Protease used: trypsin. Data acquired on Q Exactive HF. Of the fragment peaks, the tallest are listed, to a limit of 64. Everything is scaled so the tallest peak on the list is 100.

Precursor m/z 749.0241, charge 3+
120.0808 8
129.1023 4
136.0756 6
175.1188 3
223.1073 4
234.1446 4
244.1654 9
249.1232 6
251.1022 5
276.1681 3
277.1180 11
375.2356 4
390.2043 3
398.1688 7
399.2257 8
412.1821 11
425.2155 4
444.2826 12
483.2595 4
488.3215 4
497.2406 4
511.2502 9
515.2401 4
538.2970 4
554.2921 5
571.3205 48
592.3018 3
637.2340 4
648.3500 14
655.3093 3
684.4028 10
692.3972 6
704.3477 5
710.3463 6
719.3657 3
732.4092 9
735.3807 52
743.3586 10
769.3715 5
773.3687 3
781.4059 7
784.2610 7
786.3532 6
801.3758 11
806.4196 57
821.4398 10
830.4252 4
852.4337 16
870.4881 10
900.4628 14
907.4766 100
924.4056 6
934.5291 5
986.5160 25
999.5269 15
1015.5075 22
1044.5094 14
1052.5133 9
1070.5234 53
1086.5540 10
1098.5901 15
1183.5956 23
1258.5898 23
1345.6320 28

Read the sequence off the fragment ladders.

Converting the precursor at m/z 749.0241 (3+) to neutral mass gives 2244.050 Da.

y series, C-terminal end first, starting from the mass of water plus a proton (19.018):
y1 175.1188: +156.1010 = R
y2 276.1681: +101.0493 = T
y3 375.2356: +99.0675 = V
y4 488.3215: +113.0859 = L/I
y5 648.3500: +160.0285 = C(+57.02)
y6 735.3807: +87.0307 = S
y7 806.4196: +71.0389 = A
y8 907.4766: +101.0570 = T
y9 1070.5234: +163.0468 = Y
y11 1258.5898: +188.0664 = tentatively G + M, or S + T, order unknown
y12 1345.6320: +87.0422 = S
Mass difference, last y ion to MH+: 899.43 = a gap, left open

b ladder, read from the N-terminal end, beginning with a proton (1.007):
b2 277.1180: +276.1107 = tentatively E + F, order unknown
b3 390.2043: +113.0863 = L/I
b 801.3758: +411.1715 = a gap, left open
b 900.4628: +99.0870 = V
b 1044.5094: +144.0466 = tentatively G + S, order unknown

Given the precursor mass, the b ion at 1044.5094 and the y ion at 1258.5898 break bonds that are 57.03 apart: G
Given the precursor mass, the b ion at 1044.5094 and the y ion at 1070.5234 break bonds that are 131.03 apart: M

The steps fix [gap 276.1107]L[gap 411.1715]VSGMYTASC(cam)LVTR, where a mass stands for residues that they leave open. L is written for L/I.

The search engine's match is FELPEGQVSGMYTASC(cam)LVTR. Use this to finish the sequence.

276.1107 Da is FE, whose residues add up to 276.111.
411.1715 Da is PEGQ, whose residues add up to 411.175.
Its calculated mass is 2244.055 Da, and the precursor gives 2244.050.

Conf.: very high, 99%
Explained peaks:
120.0808 → immonium F
136.0756 → immonium Y
175.1188 → y1+
249.1232 → a2+
276.1681 → y2+
277.1180 → b2+
375.2356 → y3+
390.2043 → b3+
412.1821 → int. PEGQ
488.3215 → y4+
511.2502 → int. PEGQV
648.3500 → y5+
655.3093 → b6-H2O+
735.3807 → y6+
743.3586 → prec-NH3+++
801.3758 → b7+
806.4196 → y7+
900.4628 → b8+
907.4766 → y8+
1044.5094 → b10+
1052.5133 → y9-H2O+
1070.5234 → y9+
1258.5898 → y11+
1345.6320 → y12+